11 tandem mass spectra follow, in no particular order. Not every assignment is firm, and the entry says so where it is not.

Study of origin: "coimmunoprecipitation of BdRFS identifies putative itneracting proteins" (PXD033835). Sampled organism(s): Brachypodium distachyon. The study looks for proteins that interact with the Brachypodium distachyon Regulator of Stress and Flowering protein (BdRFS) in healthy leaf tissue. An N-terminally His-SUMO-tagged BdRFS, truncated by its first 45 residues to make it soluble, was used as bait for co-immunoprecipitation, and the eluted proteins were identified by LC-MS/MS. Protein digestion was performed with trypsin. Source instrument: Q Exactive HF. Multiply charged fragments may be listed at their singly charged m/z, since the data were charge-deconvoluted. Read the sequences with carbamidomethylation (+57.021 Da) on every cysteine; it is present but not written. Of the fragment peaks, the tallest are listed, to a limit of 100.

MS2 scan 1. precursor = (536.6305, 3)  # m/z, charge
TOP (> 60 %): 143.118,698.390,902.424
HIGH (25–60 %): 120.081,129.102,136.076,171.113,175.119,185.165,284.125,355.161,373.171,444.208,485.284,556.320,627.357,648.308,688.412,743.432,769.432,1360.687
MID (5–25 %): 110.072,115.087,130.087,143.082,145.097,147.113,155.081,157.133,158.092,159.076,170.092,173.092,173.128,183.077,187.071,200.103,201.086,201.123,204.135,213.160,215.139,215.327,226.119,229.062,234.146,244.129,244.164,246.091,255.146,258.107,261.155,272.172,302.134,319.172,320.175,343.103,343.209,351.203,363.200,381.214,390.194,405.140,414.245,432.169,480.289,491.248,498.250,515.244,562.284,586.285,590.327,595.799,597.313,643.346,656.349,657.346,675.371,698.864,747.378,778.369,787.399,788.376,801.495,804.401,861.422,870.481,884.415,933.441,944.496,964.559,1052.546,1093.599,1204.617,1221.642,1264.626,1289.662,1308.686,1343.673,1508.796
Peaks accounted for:
- y(1) +K, 147.113
- y(6), 688.412
- y(7) +I, 801.495
- y(8) +Y, 964.559
- y(9) +E, 1093.599
- y(11) +SQ, 1308.686
- y(13) +LS, 1508.796
- b(2) +VL, 213.160
- y(1)-H2O, 129.102
- y(1)-NH3, 130.087
- b(5)-NH3, 498.250
- a(2), 185.165
- Imm-Y, 136.076
Top candidate: VLSSQEYISQGLRK [highly likely]
Chemical formula: C70H118N20O23
Calculated monoisotopic mass: 1606.8679 Da
Bonds covered: 8 of 13
Organism: Brachypodium distachyon
Termini: one end was not made by the enzyme

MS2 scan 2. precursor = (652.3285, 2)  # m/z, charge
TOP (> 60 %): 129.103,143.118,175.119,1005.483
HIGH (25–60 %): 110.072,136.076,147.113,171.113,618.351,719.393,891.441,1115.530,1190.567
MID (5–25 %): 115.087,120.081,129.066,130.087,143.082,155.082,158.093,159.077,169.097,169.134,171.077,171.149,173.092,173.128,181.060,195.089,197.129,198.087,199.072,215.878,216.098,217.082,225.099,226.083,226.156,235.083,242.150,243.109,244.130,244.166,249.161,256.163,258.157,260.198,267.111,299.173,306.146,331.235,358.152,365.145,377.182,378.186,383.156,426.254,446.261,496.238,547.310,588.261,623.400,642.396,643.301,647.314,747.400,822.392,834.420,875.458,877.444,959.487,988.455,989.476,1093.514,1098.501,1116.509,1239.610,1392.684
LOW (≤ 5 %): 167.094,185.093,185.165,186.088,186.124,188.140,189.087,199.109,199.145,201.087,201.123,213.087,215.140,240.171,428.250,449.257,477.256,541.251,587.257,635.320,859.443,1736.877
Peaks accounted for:
- y(1) +K, 147.113
- y(2) +I, 260.198
- y(3) +A, 331.235
- y(4) +S(fo), 446.261
- y(5) +T, 547.310
- y(6) +A, 618.351
- y(7) +T, 719.393
- y(8) +D, 834.420
- y(9) +G, 891.441
- y(10) +N, 1005.483
- b(2) +GL, 171.113
- b(3) +Q, 299.173
- y(1)-H2O, 129.103
- y(1)-NH3, 130.087
- y(4)-H2O, 428.250
- y(10)-NH3, 988.455
- y(11)-H2O, 1115.530
- y(11)-NH3, 1116.509
- a(2), 143.118
Top candidate: GLQNGDTATS(fo)AIK [highly likely]
Chemical formula: C53H90N16O22
Calculated monoisotopic mass: 1302.6416 Da
Bonds covered: 11 of 12
Organism: Brachypodium distachyon

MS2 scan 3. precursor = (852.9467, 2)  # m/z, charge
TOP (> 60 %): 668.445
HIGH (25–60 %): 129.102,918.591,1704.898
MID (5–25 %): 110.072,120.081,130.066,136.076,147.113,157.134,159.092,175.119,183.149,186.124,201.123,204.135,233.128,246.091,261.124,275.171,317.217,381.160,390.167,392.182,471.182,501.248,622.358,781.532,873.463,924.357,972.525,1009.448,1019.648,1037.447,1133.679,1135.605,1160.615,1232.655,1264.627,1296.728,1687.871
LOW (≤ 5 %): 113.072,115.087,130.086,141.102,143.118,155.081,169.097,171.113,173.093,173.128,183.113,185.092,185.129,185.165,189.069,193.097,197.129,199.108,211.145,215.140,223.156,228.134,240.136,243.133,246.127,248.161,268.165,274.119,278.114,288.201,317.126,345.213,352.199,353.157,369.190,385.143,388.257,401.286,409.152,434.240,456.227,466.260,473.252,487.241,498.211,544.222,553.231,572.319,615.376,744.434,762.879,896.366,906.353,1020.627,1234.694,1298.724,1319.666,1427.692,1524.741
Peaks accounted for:
- y(1) +R, 175.119
- y(2) +L, 288.201
- y(3) +I, 401.286
- y(6) +PAV, 668.445
- y(7) +I, 781.532
- y(8) +H, 918.591
- y(9) +T, 1019.648
- y(10) +N, 1133.679
- y(11) +Y, 1296.728
- b(2) +GM, 189.069
- b(3) +G, 246.091
- b(4) +Y, 409.152
- b(8), 924.357
- b(9) +I, 1037.447
- b(8)-H2O, 906.353
- a(4), 381.160
- a(8), 896.366
- parent, 1704.898
- PAV internal, 268.165
- THI internal, 352.199
- NTH internal, 353.157
- Imm-H, 110.072
- Imm-Y, 136.076
Top candidate: GMGYYNTHIPAVILR [almost certain]
Chemical formula: C78H121N21O20S
Calculated monoisotopic mass: 1703.8817 Da
Bonds covered: 11 of 14
Organism: Brachypodium distachyon
Termini: one end was not made by the enzyme

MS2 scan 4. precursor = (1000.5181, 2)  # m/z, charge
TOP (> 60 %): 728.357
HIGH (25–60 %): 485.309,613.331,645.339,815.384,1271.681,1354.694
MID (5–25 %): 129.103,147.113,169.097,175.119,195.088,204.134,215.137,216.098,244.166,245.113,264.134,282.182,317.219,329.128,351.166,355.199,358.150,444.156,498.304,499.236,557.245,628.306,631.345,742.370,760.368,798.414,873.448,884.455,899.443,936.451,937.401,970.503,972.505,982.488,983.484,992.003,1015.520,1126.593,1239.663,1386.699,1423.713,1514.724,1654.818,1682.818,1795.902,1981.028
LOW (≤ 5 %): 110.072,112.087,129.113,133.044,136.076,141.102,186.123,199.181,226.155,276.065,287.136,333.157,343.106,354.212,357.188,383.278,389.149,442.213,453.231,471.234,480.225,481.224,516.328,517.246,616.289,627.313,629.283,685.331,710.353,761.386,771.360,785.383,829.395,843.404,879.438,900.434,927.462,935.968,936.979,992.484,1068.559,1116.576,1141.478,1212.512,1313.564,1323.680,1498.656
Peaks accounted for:
- y(1) +K, 147.113
- y(2) +G, 204.134
- y(3) +I, 317.219
- y(5) +PA, 485.309
- y(6) +C, 645.339
- y(7) +D, 760.368
- y(8) +L, 873.448
- y(12), 1271.681
- y(13) +N(deam), 1386.699
- b(3) +IIR, 383.278
- b(4) +D, 498.304
- b(5) +D, 613.331
- b(6) +N(deam), 728.357
- b(7) +G, 785.383
- b(10) +NVK, 1126.593
- b(11) +L, 1239.663
- b(12) +D, 1354.694
- b(13) +C, 1514.724
- b(15) +PA, 1682.818
- b(16) +I, 1795.902
- y(1)-H2O, 129.103
- y(2)-H2O, 186.123
- y(6)-NH3, 628.306
- y(14)-H2O(2+), 742.370
- b(6)-H2O, 710.353
- a(2), 199.181
- a(15), 1654.818
- PA-CO internal, 141.102
- PA internal, 169.097
- DC internal, 276.065
- PAI internal, 282.182
- CPA internal, 329.128
- LDC internal, 389.149
- CPAI internal, 442.213
- DCPA internal, 444.156
- KLDC internal, 517.246
- Imm-R-NH3, 112.087
- Imm-R, 129.113
- Imm-C(cam), 133.044
Top candidate: IIRDDN(deam)GNVKLDCPAIGK isolated at M+1 [highly likely]
Chemical formula: C84H143N25O29S
Calculated monoisotopic mass: 1998.0204 Da
Bonds covered: 12 of 17
Organism: Brachypodium distachyon

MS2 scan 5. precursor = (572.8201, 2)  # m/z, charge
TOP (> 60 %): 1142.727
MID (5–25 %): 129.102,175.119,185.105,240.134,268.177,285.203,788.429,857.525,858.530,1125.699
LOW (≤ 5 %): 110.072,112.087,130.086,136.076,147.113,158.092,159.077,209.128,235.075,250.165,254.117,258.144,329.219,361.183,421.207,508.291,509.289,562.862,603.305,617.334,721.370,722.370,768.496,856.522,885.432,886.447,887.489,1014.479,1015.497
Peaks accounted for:
- y(1) +R, 175.119
- y(3) +GE, 361.183
- y(5) +LE, 603.305
- y(7) +GK, 788.429
- y(8) +V, 887.489
- b(2) +GT, 159.077
- b(3) +V, 258.144
- y(1)-NH3, 158.092
- b(3)-H2O, 240.134
- Imm-R-NH3, 112.087
Top candidate: GTVVGKLEGER [almost certain]
Chemical formula: C48H85N15O17
Calculated monoisotopic mass: 1143.6248 Da
Bonds covered: 6 of 10
Termini: one end was not made by the enzyme

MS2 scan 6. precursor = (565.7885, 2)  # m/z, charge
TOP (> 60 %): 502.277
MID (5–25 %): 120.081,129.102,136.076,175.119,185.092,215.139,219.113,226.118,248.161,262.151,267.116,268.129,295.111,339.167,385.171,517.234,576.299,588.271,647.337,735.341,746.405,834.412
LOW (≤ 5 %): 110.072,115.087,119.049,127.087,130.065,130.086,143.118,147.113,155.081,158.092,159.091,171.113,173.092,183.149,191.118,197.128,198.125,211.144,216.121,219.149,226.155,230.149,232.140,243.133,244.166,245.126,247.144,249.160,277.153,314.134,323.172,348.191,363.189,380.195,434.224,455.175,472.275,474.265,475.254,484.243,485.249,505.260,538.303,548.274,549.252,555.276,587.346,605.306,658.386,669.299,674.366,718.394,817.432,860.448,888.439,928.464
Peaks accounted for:
- y(1) +R, 175.119
- y(2) +G, 232.140
- y(4) +LQ(deam), 474.265
- y(5) +L, 587.346
- y(6) +A, 658.386
- y(8) +DD, 888.439
- b(2) +EI, 243.133
- y(1)-NH3, 158.092
- b(4)-H2O, 455.175
- a(2), 215.139
Top candidate: EIDDALLQ(deam)GR [more likely than not]

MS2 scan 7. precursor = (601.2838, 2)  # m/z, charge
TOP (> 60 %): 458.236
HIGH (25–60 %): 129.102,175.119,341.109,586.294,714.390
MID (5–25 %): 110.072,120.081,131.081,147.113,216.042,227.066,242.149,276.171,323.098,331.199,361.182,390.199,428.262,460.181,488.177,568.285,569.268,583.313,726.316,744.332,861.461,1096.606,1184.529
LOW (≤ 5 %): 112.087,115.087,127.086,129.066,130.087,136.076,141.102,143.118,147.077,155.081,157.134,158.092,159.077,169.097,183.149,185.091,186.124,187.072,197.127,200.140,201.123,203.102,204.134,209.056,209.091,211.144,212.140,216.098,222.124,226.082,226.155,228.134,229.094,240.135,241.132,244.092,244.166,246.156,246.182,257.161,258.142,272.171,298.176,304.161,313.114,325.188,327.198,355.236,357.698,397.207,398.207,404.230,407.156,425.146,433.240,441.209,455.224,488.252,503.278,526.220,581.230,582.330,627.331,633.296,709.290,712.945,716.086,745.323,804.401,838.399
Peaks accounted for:
- y(1) +R, 175.119
- y(2) +E, 304.161
- y(3) +G, 361.182
- y(4) +P, 458.236
- y(5) +Q, 586.294
- y(6) +K, 714.390
- y(6)(2+), 357.698
- y(7) +F, 861.461
- y(8)(2+) +N, 488.252
- b(2) +EN(-nh3), 227.066
- b(3) +N, 341.109
- b(4) +F, 488.177
- b(6) +KQ, 744.332
- y(1)-NH3, 158.092
- y(4)-NH3, 441.209
- y(5)-H2O, 568.285
- y(5)-NH3, 569.268
- b(2)-H2O, 209.056
- b(3)-H2O, 323.098
- b(6)-H2O, 726.316
- a(3), 313.114
- a(4), 460.181
- PG-CO internal, 127.086
- PG internal, 155.081
- GE-CO internal, 159.077
- GE internal, 187.072
- KQ internal, 257.161
- FK internal, 276.171
- FKQ internal, 404.230
- Imm-R-NH3, 112.087
- Imm-F, 120.081
Top candidate: EN(-nh3)NFKQPGER [more likely than not] / ENN(-nh3)FKQPGER [less likely]
These differ only in where the modification sits.

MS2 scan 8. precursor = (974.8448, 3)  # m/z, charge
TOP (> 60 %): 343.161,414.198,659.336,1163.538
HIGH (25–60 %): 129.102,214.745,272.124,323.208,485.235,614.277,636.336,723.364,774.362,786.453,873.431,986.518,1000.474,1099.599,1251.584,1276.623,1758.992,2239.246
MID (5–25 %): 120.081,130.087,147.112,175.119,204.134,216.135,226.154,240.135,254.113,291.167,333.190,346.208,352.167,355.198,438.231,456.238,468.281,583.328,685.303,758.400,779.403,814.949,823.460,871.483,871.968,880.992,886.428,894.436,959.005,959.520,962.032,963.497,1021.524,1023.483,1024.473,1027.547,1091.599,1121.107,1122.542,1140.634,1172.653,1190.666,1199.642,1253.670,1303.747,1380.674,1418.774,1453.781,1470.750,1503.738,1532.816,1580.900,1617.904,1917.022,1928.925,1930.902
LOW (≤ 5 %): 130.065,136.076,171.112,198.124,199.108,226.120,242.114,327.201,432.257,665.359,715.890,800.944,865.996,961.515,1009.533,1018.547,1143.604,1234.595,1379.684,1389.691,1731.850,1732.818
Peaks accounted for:
- y(1) +K, 147.112
- y(2) +G, 204.134
- y(3) +S, 291.167
- y(4) +F, 438.231
- y(6) +PT, 636.336
- y(7) +S, 723.364
- y(8) +Y, 886.428
- y(9) +N, 1000.474
- y(10) +Y, 1163.538
- y(11) +I, 1276.623
- y(12) +L, 1389.691
- y(13) +N, 1503.738
- y(15) +LD, 1731.850
- b(2) +KS, 216.135
- b(5) +PNR, 583.328
- b(9), 963.497
- b(10) +K, 1091.599
- b(11) +V, 1190.666
- b(12) +L, 1303.747
- b(13) +D, 1418.774
- b(14) +N, 1532.816
- b(15)(2+) +L, 823.460
- b(16) +I, 1758.992
- b(17)(2+) +Y, 961.515
- b(18)(2+) +N, 1018.547
- b(20)(2+) +YS, 1143.604
- y(1)-H2O, 129.102
- y(1)-NH3, 130.087
- b(2)-H2O, 198.124
- b(2)-NH3, 199.108
- b(11)-H2O, 1172.653
- b(14)-NH3(2+), 758.400
- b(15)-NH3(2+), 814.949
- b(16)-NH3(2+), 871.483
- b(18)-H2O(2+), 1009.533
- b(25)-NH3(2+), 1379.684
- LDN internal, 343.161
- Imm-F, 120.081
- Imm-Y, 136.076
Top candidate: KSPNRPPADKVLDNLIYNYSPTFSGK isolated at M+1 [almost certain]
Chemical formula: C132H205N35O40
Calculated monoisotopic mass: 2920.5083 Da
Bonds covered: 18 of 25
Organism: Brachypodium distachyon

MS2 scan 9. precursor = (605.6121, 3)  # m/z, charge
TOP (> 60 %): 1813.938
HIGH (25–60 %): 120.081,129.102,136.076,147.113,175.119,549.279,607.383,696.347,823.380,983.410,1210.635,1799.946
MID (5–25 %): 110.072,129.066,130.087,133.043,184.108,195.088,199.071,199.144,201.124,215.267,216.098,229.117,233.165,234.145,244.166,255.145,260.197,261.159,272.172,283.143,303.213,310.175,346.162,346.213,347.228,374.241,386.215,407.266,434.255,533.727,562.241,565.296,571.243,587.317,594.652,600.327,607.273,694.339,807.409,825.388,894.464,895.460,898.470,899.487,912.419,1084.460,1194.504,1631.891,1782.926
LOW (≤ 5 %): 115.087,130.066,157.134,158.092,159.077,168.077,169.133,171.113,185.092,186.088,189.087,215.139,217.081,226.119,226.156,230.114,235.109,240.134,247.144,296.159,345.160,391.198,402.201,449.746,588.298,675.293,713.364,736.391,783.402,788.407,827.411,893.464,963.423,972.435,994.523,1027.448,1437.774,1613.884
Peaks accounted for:
- y(1) +R, 175.119
- y(2) +P, 272.172
- y(3) +N, 386.215
- y(4) +Y, 549.279
- y(5) +F, 696.347
- y(6) +E, 825.388
- y(7) +S, 912.419
- y(8) +D, 1027.448
- b(2) +VE, 229.117
- y(1)-NH3, 158.092
- y(2)-NH3, 255.145
- b(10)-H2O, 972.435
- a(2), 201.124
- KGTN(deam) internal, 402.201
- Imm-F, 120.081
- Imm-Y, 136.076
Top candidate: VEKGTN(deam)GTDSEFYNPR [highly likely]
Chemical formula: C77H115N21O30
Calculated monoisotopic mass: 1813.8119 Da
Bonds covered: 9 of 15
Organism: Brachypodium distachyon

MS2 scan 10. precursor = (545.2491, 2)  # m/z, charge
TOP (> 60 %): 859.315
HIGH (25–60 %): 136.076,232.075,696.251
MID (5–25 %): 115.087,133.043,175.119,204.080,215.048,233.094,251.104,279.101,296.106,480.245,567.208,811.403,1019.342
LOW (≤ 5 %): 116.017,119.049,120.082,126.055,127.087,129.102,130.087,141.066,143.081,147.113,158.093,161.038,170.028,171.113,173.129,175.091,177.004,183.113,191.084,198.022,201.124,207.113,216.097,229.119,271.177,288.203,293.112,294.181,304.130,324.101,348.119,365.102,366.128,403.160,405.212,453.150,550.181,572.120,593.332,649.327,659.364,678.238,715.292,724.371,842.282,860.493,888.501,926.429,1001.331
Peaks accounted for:
- y(1) +K, 147.113
- y(2) +F, 294.181
- y(4) +GT(fo), 480.245
- y(5) +L, 593.332
- y(6) +M, 724.371
- y(7) +S, 811.403
- y(8) +D, 926.429
- b(2) +YD, 279.101
- b(3) +S, 366.128
- y(1)-H2O, 129.102
- y(1)-NH3, 130.087
- y(3)-H2O, 405.212
- b(3)-H2O, 348.119
- a(2), 251.104
- Imm-F, 120.082
- Imm-Y, 136.076
Top candidate: YDSMLGT(fo)FK [more likely than not]

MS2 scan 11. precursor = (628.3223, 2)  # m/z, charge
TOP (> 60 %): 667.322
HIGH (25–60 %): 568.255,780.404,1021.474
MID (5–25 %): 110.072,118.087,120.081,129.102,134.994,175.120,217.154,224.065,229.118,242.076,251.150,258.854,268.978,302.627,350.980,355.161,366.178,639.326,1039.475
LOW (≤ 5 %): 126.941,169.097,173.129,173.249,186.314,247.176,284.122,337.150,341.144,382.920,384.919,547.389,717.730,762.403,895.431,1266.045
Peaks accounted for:
- y(1) +V, 118.087
- y(2) +V, 217.154
- b(2) +HL, 251.150
- b(3) +D, 366.178
- b(5) +MA, 568.255
- b(6) +V, 667.322
- b(7) +L, 780.404
- b(8) +D, 895.431
- b(10) +GS, 1039.475
- b(7)-H2O, 762.403
- b(10)-H2O, 1021.474
- a(6), 639.326
- LD internal, 229.118
- Imm-H, 110.072
Top candidate: HLDMAVLDGSVV [almost certain]
Chemical formula: C54H90N14O18S
Calculated monoisotopic mass: 1254.6278 Da
Bonds covered: 8 of 11
Organism: Brachypodium distachyon
Termini: one end was not made by the enzyme